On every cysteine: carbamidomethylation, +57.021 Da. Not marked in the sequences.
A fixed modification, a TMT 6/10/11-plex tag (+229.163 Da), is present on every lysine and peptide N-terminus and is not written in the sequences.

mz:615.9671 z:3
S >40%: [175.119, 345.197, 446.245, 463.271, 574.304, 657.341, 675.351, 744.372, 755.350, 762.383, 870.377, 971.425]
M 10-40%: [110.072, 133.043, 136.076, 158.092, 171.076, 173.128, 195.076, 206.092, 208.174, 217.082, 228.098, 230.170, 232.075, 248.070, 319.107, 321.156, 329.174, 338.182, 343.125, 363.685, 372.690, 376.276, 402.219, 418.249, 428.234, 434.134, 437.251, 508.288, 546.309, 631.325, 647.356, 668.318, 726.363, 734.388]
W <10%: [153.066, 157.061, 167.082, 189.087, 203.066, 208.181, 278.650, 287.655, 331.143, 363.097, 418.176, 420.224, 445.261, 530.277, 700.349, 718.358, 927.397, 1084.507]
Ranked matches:
1. DTQTSITDSCAVYR, probability 0.99
Modified residues: only the fixed ones; Molecular formula: C73[13C]4H125N20[15N]O29S; Calculated mass: 1844.8777 Da; Mass error: +0.9 ppm; Matched intensity: 76%; Bonds covered: 13 of 13; Residues whose order the peaks leave open: none
Peaks accounted for: {"133.043": "imm C(cam)", "136.076": "imm Y", "158.092": "y1-NH3", "171.076": "internal TS-H2O", "175.119": "y1", "189.087": "internal TS", "203.066": "internal DS", "217.082": "internal TD", "230.170": "whole tag", "232.075": "internal CA", "248.070": "internal SC", "319.107": "internal SCA", "321.156": "y2-NH3", "331.143": "internal CAV", "338.182": "y2", "345.197": "b1", "363.097": "internal DSC", "418.176": "internal SCAV", "418.249": "a2", "420.224": "y3-NH3", "428.234": "b2-H2O", "434.134": "internal DSCA", "437.251": "y3", "446.245": "b2", "508.288": "y4", "546.309": "a3", "574.304": "b3", "647.356": "a4", "657.341": "b4-H2O", "668.318": "y5", "675.351": "b4", "734.388": "a5", "744.372": "b5-H2O", "755.350": "y6", "762.383": "b5", "870.377": "y7", "971.425": "y8", "1084.507": "y9"}

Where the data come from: The analysed material came from Homo sapiens. Conditions of this sample: run type: fraction series; material: cells; fraction: 2. The peptides come from proteins digested with trypsin. The instrument was Q Exactive HF, and the fragmentation method was HCD.